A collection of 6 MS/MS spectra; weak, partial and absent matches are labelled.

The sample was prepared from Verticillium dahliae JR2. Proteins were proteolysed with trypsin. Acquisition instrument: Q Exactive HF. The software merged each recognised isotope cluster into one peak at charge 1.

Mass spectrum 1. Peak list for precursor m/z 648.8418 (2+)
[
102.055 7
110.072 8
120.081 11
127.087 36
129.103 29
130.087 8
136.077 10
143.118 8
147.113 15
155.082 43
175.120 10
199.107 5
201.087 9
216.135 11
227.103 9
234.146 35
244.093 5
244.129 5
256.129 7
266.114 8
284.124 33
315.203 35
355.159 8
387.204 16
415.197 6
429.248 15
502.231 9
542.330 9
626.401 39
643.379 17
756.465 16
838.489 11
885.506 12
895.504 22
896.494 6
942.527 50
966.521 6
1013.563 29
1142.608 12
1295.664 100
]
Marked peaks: 147.11 is y1, 315.20 is y3, 429.25 is y4, 542.33 is y5, 643.38 is y6, 756.47 is y7, 885.51 is y8, 942.53 is y9, 1013.56 is y10, 1142.61 is y11, 155.08 is b2, 284.12 is b3, 355.16 is b4, 129.10 is y1-H2O, 130.09 is y1-NH3, 266.11 is b3-H2O, 127.09 is a2, 256.13 is a3, 199.11 is internal PE-CO, 201.09 is internal EA, 227.10 is internal PE, 102.06 is E immonium
Best candidate: GPEAGELTLNPAK
Estimated confidence: 0.99

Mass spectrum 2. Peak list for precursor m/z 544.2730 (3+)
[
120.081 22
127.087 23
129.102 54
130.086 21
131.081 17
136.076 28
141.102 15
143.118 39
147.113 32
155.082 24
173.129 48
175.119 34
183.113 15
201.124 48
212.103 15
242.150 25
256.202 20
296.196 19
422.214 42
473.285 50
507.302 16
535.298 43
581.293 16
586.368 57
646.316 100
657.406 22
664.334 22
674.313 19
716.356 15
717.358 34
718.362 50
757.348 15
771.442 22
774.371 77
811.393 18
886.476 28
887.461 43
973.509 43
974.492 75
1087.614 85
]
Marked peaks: 147.11 is y1, 581.29 is y5, 718.36 is y12 2+, 422.21 is b4, 535.30 is b5, 664.33 is b6, 129.10 is y1-H2O, 130.09 is y1-NH3, 507.30 is a5, 136.08 is Y immonium
Best candidate: HGINLEEQQAYAEK with an M+1 precursor
Estimated confidence: 0.70

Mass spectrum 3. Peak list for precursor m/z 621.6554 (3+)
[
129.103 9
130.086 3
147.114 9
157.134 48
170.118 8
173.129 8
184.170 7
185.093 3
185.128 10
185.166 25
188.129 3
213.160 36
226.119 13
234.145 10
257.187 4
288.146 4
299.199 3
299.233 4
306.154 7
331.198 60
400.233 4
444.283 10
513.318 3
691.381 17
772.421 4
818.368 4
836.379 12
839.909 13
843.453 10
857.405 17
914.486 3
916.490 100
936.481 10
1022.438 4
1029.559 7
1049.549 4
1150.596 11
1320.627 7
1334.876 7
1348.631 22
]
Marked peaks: 147.11 is y1, 234.15 is y2, 331.20 is y3, 444.28 is y4, 772.42 is y7, 843.45 is y8, 914.49 is y9, 839.91 is y16 2+, 185.13 is b2, 836.38 is b8, 129.10 is y1-H2O, 130.09 is y1-NH3, 818.37 is b8-H2O, 157.13 is a2
Best candidate: AINGEEVTLAADNVLPSK with a sodium ion in place of a proton (+21.982 Da) (unlocalised)
Estimated confidence: 0.90

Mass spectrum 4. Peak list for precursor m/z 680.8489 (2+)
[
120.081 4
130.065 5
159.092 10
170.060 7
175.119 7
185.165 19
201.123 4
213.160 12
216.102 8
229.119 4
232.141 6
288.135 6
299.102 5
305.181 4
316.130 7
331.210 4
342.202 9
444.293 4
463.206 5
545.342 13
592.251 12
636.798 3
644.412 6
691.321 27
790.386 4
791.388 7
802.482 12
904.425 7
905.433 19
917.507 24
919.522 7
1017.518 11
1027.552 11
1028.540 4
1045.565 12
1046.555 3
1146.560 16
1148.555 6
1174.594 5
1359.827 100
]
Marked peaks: 175.12 is y1, 232.14 is y2, 331.21 is y3, 444.29 is y4, 545.34 is y5, 644.41 is y6, 802.48 is y8, 917.51 is y9, 1045.57 is y10, 316.13 is b2, 1027.55 is y10-H2O, 1028.54 is y10-NH3, 288.14 is a2, 159.09 is W immonium
Best candidate: WEQN(+0.98)GTVTLVGR
Estimated confidence: 0.99

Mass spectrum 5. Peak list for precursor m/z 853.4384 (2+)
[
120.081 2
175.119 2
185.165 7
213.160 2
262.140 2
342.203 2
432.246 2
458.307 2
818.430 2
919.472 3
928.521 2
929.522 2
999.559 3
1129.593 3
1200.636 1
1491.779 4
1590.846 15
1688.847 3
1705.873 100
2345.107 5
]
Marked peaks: 175.12 is y1, 458.31 is y4, 1491.78 is y14, 1590.85 is y15, 1705.87 is precursor
Best candidate: DVPGLLGTTENELGIR + a sodium ion in place of a proton (+21.982 Da) (site open)
Estimated confidence: 0.40

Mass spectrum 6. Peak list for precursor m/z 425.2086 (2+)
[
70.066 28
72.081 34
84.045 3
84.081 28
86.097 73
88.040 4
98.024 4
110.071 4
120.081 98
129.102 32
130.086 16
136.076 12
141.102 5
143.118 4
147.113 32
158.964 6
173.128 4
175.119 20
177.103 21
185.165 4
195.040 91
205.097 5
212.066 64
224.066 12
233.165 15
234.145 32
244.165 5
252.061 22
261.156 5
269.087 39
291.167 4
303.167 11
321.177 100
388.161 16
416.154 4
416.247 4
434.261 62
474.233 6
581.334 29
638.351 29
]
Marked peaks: 147.11 is y1, 234.15 is y2, 321.18 is y3, 434.26 is y4, 581.33 is y5, 291.17 is y5 2+, 638.35 is y6, 212.07 is b2, 269.09 is b3, 416.15 is b4, 129.10 is y1-H2O, 130.09 is y1-NH3, 303.17 is y3-H2O, 416.25 is y4-H2O, 195.04 is b2-NH3, 252.06 is b3-NH3, 388.16 is a4, 177.10 is internal GF-CO, 205.10 is internal GF, 84.08 is K-NH3 immonium, 86.10 is L/I immonium, 120.08 is F immonium
Best candidate: N(-17.03)NGFISSK
Estimated confidence: 0.45
Lower-ranked matches: NN(-17.03)GFISSK (0.30)
Too few site-determining ions to place the modification firmly.